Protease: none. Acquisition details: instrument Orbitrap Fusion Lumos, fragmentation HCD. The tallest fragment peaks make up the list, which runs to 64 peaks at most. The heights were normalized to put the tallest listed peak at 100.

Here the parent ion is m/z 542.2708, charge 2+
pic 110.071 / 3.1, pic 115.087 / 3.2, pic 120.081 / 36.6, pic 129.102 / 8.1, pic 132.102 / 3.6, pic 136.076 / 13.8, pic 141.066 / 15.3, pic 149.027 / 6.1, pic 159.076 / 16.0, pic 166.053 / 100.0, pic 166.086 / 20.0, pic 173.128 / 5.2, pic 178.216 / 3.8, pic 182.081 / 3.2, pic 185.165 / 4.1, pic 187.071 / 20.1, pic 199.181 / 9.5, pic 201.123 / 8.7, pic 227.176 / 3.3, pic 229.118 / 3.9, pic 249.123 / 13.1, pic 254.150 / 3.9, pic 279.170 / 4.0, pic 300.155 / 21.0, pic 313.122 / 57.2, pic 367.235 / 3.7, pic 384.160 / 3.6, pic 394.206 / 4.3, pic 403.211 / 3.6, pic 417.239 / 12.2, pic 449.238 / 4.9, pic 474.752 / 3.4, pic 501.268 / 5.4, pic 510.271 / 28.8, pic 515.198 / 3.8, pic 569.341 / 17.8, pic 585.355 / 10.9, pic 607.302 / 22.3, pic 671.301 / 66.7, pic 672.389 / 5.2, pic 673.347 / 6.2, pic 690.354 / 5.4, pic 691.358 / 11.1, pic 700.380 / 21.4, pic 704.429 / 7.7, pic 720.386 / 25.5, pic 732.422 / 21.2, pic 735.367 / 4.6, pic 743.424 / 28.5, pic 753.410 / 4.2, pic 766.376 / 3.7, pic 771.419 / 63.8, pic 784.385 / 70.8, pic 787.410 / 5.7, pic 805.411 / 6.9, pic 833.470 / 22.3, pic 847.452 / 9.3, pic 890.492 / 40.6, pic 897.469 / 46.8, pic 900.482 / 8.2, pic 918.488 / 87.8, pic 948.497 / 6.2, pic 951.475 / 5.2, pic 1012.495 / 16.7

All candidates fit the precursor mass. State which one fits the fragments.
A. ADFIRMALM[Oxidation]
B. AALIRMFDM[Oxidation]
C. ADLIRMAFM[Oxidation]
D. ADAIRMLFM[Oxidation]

The peptide is ADLIRMAFM[Oxidation] (C). A count of matched b and y ions gives 8 for A, 3 for B, 15 for C and 8 for D.

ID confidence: high
Interpreted peaks:
- 166.053: y1
- 918.488: b8
- 784.385: y6
- 671.301: y5
- 771.419: b7
- 313.122: y2
- 897.469: y7
- 890.492: a8
- 120.081: immonium F
- 510.271: prec-CH4SO²⁺
- 743.424: a7
- 720.386: y6-CH4SO
- 607.302: y5-CH4SO
- 833.470: y7-CH4SO
- 700.380: b6
- 300.155: b3
- 187.071: b2
- 569.341: b5
- 1012.495: y8
- 159.076: a2
- 249.123: y2-CH4SO
- 417.239: y7-CH4SO²⁺
- 199.181: internal LI-CO
- 201.123: internal DL-CO
- 900.482: b8-H2O
- 948.497: y8-CH4SO
- 672.389: a6
- 449.238: y7²⁺
- 753.410: b7-H2O
- 229.118: internal DL
- 515.198: y4
- 384.160: y3
- 227.176: internal LI